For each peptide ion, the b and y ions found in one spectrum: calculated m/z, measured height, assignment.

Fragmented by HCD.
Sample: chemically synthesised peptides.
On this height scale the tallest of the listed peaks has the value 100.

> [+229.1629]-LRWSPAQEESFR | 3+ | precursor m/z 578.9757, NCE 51
BEGIN PEAKS
- 175.119 100.0 = y1
- 250.181 34.0 = b2(2+)
- 322.187 13.0 = y2
- 343.254 44.0 = b1
- 386.737 15.0 = b4(2+)
- 409.219 36.0 = y3
- 435.263 7.0 = b5(2+)
- 470.782 21.0 = b6(2+)
- 499.355 13.0 = b2
- 534.811 20.0 = b7(2+)
- 538.262 24.0 = y4
- 667.305 12.0 = y5
- 685.435 2.0 = b3
- 772.467 3.0 = b4
- 795.363 10.0 = y6
- 866.400 14.0 = y7
- 869.519 3.0 = b5
- 940.557 8.0 = b6
- 963.453 14.0 = y8
- 1050.485 6.0 = y9
- 1068.615 2.0 = b7
- 1236.564 3.0 = y10
END PEAKS

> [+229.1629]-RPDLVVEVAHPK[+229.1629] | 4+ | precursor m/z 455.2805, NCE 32
BEGIN PEAKS
- 237.168 29.0 = y2(2+)
- 299.679 23.0 = b3(2+)
- 305.697 8.0 = y3(2+)
- 356.221 2.0 = b4(2+)
- 376.276 17.0 = y1
- 386.271 1.0 = b1
- 390.750 2.0 = y5(2+)
- 405.755 5.0 = b5(2+)
- 449.264 7.0 = b10(3+)
- 473.328 100.0 = y2
- 504.806 3.0 = y7(2+)
- 519.811 64.0 = b7(2+)
- 554.340 4.0 = y8(2+)
- 569.345 55.0 = b8(2+)
- 598.351 1.0 = b3
- 604.864 63.0 = b9(2+)
- 610.387 2.0 = y3
- 610.882 3.0 = y9(2+)
- 673.393 2.0 = b10(2+)
- 681.424 1.0 = y4
- 810.503 1.0 = b5
- 909.572 1.0 = b6
- 1038.615 5.0 = b7
- 1137.683 1.0 = b8
- 1208.720 4.0 = b9
END PEAKS

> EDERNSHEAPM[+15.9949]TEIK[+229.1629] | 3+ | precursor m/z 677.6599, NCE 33
BEGIN PEAKS
- 376.276 30.0 = y1
- 434.681 12.0 = b7(2+)
- 482.273 100.0 = y6(2+)
- 489.360 31.0 = y2
- 499.202 47.0 = b8(2+)
- 517.791 15.0 = y7(2+)
- 534.721 54.0 = b9(2+)
- 583.247 10.0 = b10(2+)
- 618.402 23.0 = y3
- 656.765 14.0 = b11(2+)
- 707.289 4.0 = b12(2+)
- 719.450 40.0 = y4
- 731.295 6.0 = b6
- 771.810 4.0 = b13(2+)
- 866.485 5.0 = y5
- 868.354 15.0 = b7
- 963.538 15.0 = y6
- 997.397 25.0 = b8
- 1068.434 43.0 = b9
END PEAKS

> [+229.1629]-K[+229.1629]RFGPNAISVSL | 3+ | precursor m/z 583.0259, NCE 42
BEGIN PEAKS
- 132.102 42.0 = y1
- 219.134 58.0 = y2
- 372.268 3.0 = b2(2+)
- 445.802 2.0 = b3(2+)
- 474.313 3.0 = b4(2+)
- 522.840 2.0 = b5(2+)
- 579.861 67.0 = b6(2+)
- 587.428 1.0 = b1
- 615.380 100.0 = b7(2+)
- 671.922 43.0 = b8(2+)
- 715.438 52.0 = b9(2+)
- 764.972 3.0 = b10(2+)
- 808.488 2.0 = b11(2+)
- 1158.715 2.0 = b6
- 1229.752 3.0 = b7
END PEAKS

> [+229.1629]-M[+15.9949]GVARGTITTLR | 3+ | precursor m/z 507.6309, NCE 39
BEGIN PEAKS
- 175.119 100.0 = y1
- 288.203 7.0 = y2
- 302.195 2.0 = y5(2+)
- 380.720 4.0 = b5(2+)
- 381.229 2.0 = y7(2+)
- 389.251 13.0 = y3
- 434.227 7.0 = b2
- 459.280 3.0 = y8(2+)
- 459.755 4.0 = b7(2+)
- 490.298 54.0 = y4
- 494.799 5.0 = y9(2+)
- 516.297 4.0 = b8(2+)
- 533.295 10.0 = b3
- 544.333 9.0 = y10(2+)
- 566.821 6.0 = b9(2+)
- 572.844 92.0 = y11(2+)
- 603.382 28.0 = y5
- 617.345 11.0 = b10(2+)
- 673.887 3.0 = b11(2+)
- 704.430 10.0 = y6
- 761.452 37.0 = y7
END PEAKS

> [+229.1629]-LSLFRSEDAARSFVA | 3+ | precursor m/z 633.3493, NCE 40
BEGIN PEAKS
- 189.123 14.0 = y2
- 343.254 20.0 = b1
- 423.774 20.0 = b5(2+)
- 430.286 41.0 = b2
- 531.811 17.0 = b7(2+)
- 543.370 74.0 = b3
- 579.325 7.0 = y5
- 589.324 100.0 = b8(2+)
- 624.843 33.0 = b9(2+)
- 650.362 24.0 = y6
- 660.361 30.0 = b10(2+)
- 678.339 6.0 = y12(2+)
- 690.439 24.0 = b4
- 721.399 84.0 = y7
- 734.881 9.0 = y13(2+)
- 778.397 19.0 = y14(2+)
- 836.426 39.0 = y8
- 965.469 10.0 = y9
- 1052.501 34.0 = y10
END PEAKS

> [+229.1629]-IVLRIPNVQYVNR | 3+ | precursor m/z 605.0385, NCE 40
BEGIN PEAKS
- 175.119 88.0 = y1
- 289.162 9.0 = y2
- 343.254 50.0 = b1
- 356.258 49.0 = b4(2+)
- 388.230 12.0 = y3
- 412.800 6.0 = b5(2+)
- 442.323 65.0 = b2
- 518.347 48.0 = b7(2+)
- 551.294 29.0 = y4
- 555.407 30.0 = b3
- 567.882 21.0 = b8(2+)
- 631.911 86.0 = b9(2+)
- 679.352 30.0 = y5
- 686.396 5.0 = y11(2+)
- 713.443 30.0 = b10(2+)
- 735.931 14.0 = y12(2+)
- 762.977 7.0 = b11(2+)
- 778.421 21.0 = y6
- 819.998 22.0 = b12(2+)
- 892.464 20.0 = y7
- 989.516 100.0 = y8
- 1102.600 27.0 = y9
END PEAKS

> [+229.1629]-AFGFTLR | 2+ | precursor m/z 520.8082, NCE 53
BEGIN PEAKS
- 175.119 100.0 = y1
- 288.203 14.0 = y2
- 301.207 67.0 = b1
- 389.251 4.0 = y3
- 448.276 44.0 = b2
- 505.297 96.0 = b3
- 536.319 2.0 = y4
- 593.341 5.0 = y5
- 652.366 18.0 = b4
- 740.409 2.0 = y6
- 753.413 2.0 = b5
END PEAKS

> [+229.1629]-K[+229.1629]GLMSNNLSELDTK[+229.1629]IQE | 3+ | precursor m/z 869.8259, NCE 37
BEGIN PEAKS
- 148.060 1.0 = y1
- 276.119 3.0 = y2
- 294.218 4.0 = b1(2+)
- 322.728 6.0 = b2(2+)
- 379.270 21.0 = b3(2+)
- 444.791 19.0 = b4(2+)
- 488.307 17.0 = b5(2+)
- 545.328 51.0 = b6(2+)
- 587.428 10.0 = b1
- 602.350 100.0 = b7(2+)
- 644.450 5.0 = b2
- 658.892 21.0 = b8(2+)
- 702.408 15.0 = b9(2+)
- 746.461 8.0 = y4
- 757.534 7.0 = b3
- 766.929 10.0 = b10(2+)
- 823.471 2.0 = b11(2+)
- 847.509 17.0 = y5
- 880.984 5.0 = b12(2+)
- 888.574 5.0 = b4
- 931.508 2.0 = b13(2+)
- 962.536 12.0 = y6
- 975.606 3.0 = b5
- 1075.620 7.0 = y7
- 1089.649 6.0 = b6
- 1203.692 7.0 = b7
- 1204.662 7.0 = y8
- 1291.694 9.0 = y9
- 1316.776 1.0 = b8
- 1404.778 1.0 = y10
END PEAKS

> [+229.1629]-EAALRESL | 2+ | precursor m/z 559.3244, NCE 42
BEGIN PEAKS
- 132.102 20.0 = y1
- 219.134 21.0 = y2
- 359.213 32.0 = b1
- 385.740 36.0 = b5(2+)
- 430.250 39.0 = b2
- 450.261 10.0 = b6(2+)
- 493.777 9.0 = b7(2+)
- 501.287 100.0 = b3
- 504.278 6.0 = y4
- 614.371 39.0 = b4
- 688.399 11.0 = y6
- 759.436 32.0 = y7
END PEAKS

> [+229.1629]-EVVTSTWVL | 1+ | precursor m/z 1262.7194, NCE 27
BEGIN PEAKS
- 231.170 3.0 = y2
- 359.213 30.0 = b1
- 458.281 57.0 = b2
- 557.350 100.0 = b3
- 658.397 64.0 = b4
- 745.429 53.0 = b5
- 846.477 87.0 = b6
- 904.514 3.0 = y8
- 1032.556 42.0 = b7
- 1131.625 38.0 = b8
END PEAKS

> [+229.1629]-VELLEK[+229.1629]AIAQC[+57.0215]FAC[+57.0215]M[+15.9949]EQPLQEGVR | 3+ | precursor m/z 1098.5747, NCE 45
BEGIN PEAKS
- 175.119 46.0 = y1
- 274.187 4.0 = y2
- 329.239 49.0 = b1
- 331.209 42.0 = y3
- 458.281 100.0 = b2
- 460.251 8.0 = y4
- 571.365 57.0 = b3
- 585.879 39.0 = b6(2+)
- 588.310 8.0 = y5
- 621.397 40.0 = b7(2+)
- 677.939 22.0 = b8(2+)
- 684.449 37.0 = b4
- 701.394 5.0 = y6
- 713.458 16.0 = b9(2+)
- 777.487 15.0 = b10(2+)
- 798.447 36.0 = y7
- 813.492 39.0 = b5
- 857.502 9.0 = b11(2+)
- 926.505 15.0 = y8
- 931.036 3.0 = b12(2+)
- 966.555 3.0 = b13(2+)
- 1055.548 10.0 = y9
- 1170.750 12.0 = b6
- 1241.787 8.0 = b7
- 1354.871 3.0 = b8
- 1425.908 2.0 = b9
END PEAKS

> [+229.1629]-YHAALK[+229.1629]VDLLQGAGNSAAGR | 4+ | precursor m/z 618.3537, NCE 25
BEGIN PEAKS
- 175.119 2.2 = y1
- 232.140 2.2 = y2
- 265.650 2.2 = b2(2+)
- 301.168 6.5 = b3(2+)
- 303.178 6.5 = y3
- 336.687 10.9 = b4(2+)
- 352.178 4.3 = y8(2+)
- 374.215 10.9 = y4
- 380.688 8.7 = y9(2+)
- 381.574 15.2 = b6(3+)
- 393.234 4.3 = b1
- 414.597 10.9 = b7(3+)
- 444.718 17.4 = y10(2+)
- 452.940 63.0 = b8(3+)
- 461.247 15.2 = y5
- 490.634 100.0 = b9(3+)
- 501.260 4.3 = y11(2+)
- 528.329 52.2 = b10(3+)
- 530.292 4.3 = b2
- 571.015 78.3 = b11(3+)
- 571.858 6.5 = b6(2+)
- 575.290 17.4 = y6
- 590.022 67.4 = b12(3+)
- 601.330 4.3 = b3
- 613.701 26.1 = b13(3+)
- 621.392 6.5 = b7(2+)
- 632.311 63.0 = y7
- 632.708 13.0 = b14(3+)
- 670.723 8.7 = b15(3+)
- 678.906 21.7 = b8(2+)
- 699.733 8.7 = b16(3+)
- 703.348 17.4 = y8
- 735.448 50.0 = b9(2+)
- 760.370 93.5 = y9
- 791.990 71.7 = b10(2+)
- 843.478 2.2 = y15(2+)
- 856.019 23.9 = b11(2+)
- 884.530 13.0 = b12(2+)
- 888.428 45.7 = y10
- 900.020 2.2 = y16(2+)
- 920.048 8.7 = b13(2+)
- 935.539 2.2 = y17(2+)
- 948.559 4.3 = b14(2+)
- 1001.512 6.5 = y11
END PEAKS